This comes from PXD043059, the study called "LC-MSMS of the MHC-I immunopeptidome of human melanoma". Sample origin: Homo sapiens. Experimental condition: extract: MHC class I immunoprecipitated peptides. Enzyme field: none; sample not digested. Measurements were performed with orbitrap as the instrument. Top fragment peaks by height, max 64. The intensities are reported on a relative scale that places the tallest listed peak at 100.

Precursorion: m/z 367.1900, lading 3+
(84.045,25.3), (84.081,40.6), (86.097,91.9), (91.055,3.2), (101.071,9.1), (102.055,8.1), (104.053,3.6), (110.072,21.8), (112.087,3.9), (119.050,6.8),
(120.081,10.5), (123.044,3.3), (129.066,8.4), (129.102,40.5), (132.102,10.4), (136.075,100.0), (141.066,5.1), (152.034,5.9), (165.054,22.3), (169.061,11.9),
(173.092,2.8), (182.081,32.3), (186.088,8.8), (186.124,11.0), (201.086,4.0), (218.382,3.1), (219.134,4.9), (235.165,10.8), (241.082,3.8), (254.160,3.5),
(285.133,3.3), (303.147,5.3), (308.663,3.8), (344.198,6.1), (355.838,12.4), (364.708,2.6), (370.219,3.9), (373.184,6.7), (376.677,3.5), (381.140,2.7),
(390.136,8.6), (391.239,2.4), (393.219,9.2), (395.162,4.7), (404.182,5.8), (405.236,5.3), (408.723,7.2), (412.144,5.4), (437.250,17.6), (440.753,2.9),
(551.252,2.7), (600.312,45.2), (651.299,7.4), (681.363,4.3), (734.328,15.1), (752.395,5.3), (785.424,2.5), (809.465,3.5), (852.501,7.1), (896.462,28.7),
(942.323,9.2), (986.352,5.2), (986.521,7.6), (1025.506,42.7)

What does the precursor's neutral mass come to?
Using (m/z − 1.00728) × 3, the mass is 1098.548 Da.

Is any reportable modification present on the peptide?
Negative.

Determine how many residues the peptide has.
9 residues.

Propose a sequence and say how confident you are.
GQEGKYRVY - 0.99

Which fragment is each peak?
imm(E-H2O) 84.05; imm(K-NH3) 84.08; imm(Q) 101.07; imm(E) 102.06; imm(R-NH3) 112.09; imm(Y) 136.08; b2-NH3 169.06; y1 182.08; b2 186.09; y5++ 364.71; y6++ 393.22; y3 437.25; y4 600.31; y6 785.42; y7-H2O 896.46; y8-NH3 1025.51

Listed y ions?
y1, y3, y4, y5 and y6.

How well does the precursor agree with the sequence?
The deviation from the calculated m/z of 367.1892 is +2.1 ppm.